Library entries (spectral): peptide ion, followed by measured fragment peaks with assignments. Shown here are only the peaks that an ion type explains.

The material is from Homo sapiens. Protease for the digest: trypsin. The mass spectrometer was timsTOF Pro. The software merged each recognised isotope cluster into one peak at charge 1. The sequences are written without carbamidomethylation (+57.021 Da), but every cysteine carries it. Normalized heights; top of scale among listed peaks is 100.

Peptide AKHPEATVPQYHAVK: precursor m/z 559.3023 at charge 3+
408.724	3	b8-H2O++
563.300	6	b5
617.343	8	y5
634.332	4	b6
696.350	15	int PQYHAV
717.368	24	b7-H2O
728.374	5	y6-NH3
735.380	21	b7
738.884	4	y13++
745.400	9	y6
816.435	13	b8-H2O
842.452	100	y7
1339.693	6	y12
1675.890	18	prec
Reliability: firm

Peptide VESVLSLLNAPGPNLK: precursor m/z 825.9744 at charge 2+
298.138	18	b3-H2O
316.148	18	b3
387.221	5	a4
397.206	19	b4-H2O
415.212	5	b4
429.237	9	int ESVL
471.286	10	y4
510.295	9	b5-H2O
597.329	14	b6-H2O
615.335	10	b6
625.365	100	y6
696.406	36	y7
710.409	20	b7-H2O
810.447	68	y8
923.534	42	y9
1036.622	18	y10
1123.651	30	b11
1236.736	22	y12
Reliability: firm

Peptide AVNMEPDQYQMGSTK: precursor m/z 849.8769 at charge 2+
285.154	15	b3
375.133	22	int NME
392.208	12	y4
416.195	19	b4
474.200	6	int VNME
517.247	11	a5
528.208	7	b5-NH3
545.243	27	b5
651.311	8	y6
755.829	8	y13-H2O++
764.827	5	y13++
814.384	9	y7
1154.521	100	y10
Reliability: firm

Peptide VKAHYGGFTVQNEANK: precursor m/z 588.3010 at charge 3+
343.169	7	y6-H2O++
430.721	4	b8++
436.266	5	b4
443.225	7	y4-H2O
461.230	4	y4
575.279	48	y5
685.334	5	y6-H2O
686.312	52	y6-NH3
696.334	6	b7-NH3
703.337	100	y6
713.372	8	b7
743.367	6	b14-NH3++
785.375	6	y7-NH3
802.403	32	y7
832.445	23	a8
860.440	20	b8
903.455	19	y8
943.481	29	b9-H2O
961.494	58	b9
1032.563	19	a10
1042.543	11	b10-H2O
1060.555	12	b10
1464.673	4	y13
1599.771	6	b15-NH3
1762.892	33	prec
Reliability: firm